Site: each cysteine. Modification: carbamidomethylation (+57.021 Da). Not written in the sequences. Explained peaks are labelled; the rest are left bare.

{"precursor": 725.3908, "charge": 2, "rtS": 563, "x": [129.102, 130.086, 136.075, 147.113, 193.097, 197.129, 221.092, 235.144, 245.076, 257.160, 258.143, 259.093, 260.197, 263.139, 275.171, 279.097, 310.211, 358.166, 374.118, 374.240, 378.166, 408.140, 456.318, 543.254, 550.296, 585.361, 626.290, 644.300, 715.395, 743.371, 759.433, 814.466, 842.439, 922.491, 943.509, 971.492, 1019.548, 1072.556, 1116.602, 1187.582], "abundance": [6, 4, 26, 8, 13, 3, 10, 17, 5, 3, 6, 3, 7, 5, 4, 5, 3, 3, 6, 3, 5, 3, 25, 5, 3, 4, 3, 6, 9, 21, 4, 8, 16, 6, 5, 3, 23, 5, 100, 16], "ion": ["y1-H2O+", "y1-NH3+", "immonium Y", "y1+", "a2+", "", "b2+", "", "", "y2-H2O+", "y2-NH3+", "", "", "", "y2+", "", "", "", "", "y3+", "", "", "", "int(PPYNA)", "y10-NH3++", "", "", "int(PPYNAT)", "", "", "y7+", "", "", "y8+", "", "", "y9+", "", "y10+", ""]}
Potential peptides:
* GYIPPYNATVVQK 99%
Elemental formula: C68H104N16O19 | Calculated mass: 1448.7664 Da | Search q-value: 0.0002 | Order taken from the database: G1-Y2, N7-V10

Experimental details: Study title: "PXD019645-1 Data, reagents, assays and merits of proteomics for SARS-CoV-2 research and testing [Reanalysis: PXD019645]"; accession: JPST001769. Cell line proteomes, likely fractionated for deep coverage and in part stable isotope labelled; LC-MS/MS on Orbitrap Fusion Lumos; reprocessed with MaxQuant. The enzyme used for digestion was trypsin. The spectra were recorded on Orbitrap Fusion Lumos.